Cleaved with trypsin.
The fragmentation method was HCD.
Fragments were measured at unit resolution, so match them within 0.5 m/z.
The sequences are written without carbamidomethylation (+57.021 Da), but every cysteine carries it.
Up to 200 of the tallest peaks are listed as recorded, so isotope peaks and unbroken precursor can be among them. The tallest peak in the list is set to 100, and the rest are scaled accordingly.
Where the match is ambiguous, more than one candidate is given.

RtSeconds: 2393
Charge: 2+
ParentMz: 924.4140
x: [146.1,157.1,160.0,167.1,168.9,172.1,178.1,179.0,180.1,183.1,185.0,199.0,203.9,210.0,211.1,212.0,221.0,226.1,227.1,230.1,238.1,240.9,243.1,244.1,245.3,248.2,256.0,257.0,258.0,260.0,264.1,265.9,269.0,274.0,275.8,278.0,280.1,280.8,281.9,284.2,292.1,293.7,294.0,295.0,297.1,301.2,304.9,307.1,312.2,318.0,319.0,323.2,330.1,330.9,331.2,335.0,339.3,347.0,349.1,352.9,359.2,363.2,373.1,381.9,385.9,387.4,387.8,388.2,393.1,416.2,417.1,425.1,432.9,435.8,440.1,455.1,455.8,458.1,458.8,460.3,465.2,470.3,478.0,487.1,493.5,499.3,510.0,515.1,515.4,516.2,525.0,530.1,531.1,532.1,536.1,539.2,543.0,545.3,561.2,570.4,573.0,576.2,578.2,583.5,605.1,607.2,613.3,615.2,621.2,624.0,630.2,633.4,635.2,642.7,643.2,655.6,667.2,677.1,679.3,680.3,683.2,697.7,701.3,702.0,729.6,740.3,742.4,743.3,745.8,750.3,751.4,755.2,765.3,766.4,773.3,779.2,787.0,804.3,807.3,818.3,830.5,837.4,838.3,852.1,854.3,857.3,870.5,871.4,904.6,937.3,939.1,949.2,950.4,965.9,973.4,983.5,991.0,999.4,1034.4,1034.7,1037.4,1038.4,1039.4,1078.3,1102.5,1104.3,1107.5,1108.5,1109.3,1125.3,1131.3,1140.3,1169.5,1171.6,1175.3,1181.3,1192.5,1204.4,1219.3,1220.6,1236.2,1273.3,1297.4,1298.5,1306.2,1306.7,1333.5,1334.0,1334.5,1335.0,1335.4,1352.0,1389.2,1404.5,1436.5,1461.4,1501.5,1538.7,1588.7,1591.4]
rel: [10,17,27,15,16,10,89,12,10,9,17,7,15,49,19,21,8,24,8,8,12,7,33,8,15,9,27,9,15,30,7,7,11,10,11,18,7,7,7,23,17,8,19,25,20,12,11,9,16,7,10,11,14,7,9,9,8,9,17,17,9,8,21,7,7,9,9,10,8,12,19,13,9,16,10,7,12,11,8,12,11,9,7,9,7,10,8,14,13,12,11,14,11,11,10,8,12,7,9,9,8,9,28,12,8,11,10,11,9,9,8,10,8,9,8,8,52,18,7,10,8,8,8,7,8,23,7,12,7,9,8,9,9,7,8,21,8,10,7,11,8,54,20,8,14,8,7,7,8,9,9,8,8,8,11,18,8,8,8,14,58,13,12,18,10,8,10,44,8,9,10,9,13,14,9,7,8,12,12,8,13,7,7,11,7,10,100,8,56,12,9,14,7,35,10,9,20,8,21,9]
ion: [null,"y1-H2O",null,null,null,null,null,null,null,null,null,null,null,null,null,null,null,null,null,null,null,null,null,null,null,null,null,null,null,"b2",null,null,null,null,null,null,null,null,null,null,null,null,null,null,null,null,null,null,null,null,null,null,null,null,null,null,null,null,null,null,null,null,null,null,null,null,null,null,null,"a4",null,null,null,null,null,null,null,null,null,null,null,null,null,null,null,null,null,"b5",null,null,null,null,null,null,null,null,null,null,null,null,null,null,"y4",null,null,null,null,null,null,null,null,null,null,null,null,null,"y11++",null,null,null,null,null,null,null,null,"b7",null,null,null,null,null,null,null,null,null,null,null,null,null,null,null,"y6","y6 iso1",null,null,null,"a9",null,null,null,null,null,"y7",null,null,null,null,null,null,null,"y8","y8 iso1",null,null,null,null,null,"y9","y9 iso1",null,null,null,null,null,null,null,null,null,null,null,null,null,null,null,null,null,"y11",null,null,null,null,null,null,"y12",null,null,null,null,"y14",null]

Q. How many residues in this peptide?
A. Its length is 16 residues.

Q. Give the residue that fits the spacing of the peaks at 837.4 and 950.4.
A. The spacing comes out at 113.0. That corresponds to leucine or isoleucine (L/I), residue mass 113.1.

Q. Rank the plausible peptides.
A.
- VCSPAPQASICVNECR 99%